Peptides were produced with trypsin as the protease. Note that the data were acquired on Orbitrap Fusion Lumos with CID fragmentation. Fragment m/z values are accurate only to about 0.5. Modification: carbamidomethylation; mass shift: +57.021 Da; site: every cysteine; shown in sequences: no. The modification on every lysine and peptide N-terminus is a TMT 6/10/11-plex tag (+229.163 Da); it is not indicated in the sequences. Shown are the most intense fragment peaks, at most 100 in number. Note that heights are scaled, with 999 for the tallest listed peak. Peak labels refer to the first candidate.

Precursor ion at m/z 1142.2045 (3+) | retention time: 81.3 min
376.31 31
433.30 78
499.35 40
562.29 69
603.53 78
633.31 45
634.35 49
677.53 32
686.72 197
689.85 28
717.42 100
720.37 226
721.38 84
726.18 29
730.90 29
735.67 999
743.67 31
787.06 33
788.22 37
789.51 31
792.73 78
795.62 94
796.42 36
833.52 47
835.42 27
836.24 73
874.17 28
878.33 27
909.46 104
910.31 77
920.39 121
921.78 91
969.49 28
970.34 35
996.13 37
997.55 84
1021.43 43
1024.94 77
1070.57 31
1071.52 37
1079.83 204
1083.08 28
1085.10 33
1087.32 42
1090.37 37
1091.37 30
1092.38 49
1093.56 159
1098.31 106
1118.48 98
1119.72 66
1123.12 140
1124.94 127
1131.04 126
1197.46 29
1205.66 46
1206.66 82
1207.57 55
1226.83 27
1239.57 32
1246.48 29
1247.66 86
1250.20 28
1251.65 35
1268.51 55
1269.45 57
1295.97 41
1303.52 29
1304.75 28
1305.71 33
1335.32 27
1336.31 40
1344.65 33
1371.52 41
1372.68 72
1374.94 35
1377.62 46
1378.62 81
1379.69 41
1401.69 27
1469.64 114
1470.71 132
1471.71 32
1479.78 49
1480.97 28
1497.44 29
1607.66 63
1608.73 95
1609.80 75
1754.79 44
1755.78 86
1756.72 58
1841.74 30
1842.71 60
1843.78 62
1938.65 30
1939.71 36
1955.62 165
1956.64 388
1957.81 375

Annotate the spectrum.
y1 +K at 376.31, y2 +G at 433.30, y3 +E at 562.29, y4 +A at 633.31, y5 +S at 720.37, y6 +I at 833.52, y7 +S at 920.39, y8 +T at 1021.43, y10 +PS at 1205.66, y11 +S(ph) at 1372.68, y11^2 at 686.72, y12 +P at 1469.64, y12^2 at 735.67, y15^2 +FSN at 909.46, b4 at 717.42, b8 at 1118.48, b9 +Q at 1246.48, b10 +M at 1377.62, b12 +TE at 1607.66, b13 +F at 1754.79, b14 +S at 1841.74, b14^2 at 921.78, y14-98^2 at 787.06, y23-98^2 at 1305.71, b21-98^2 at 1247.66, y5 iso1 at 721.38

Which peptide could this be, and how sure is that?
LWTSASDQQMTEFSNPS(ph)PSTSISAEGK - probable, 95%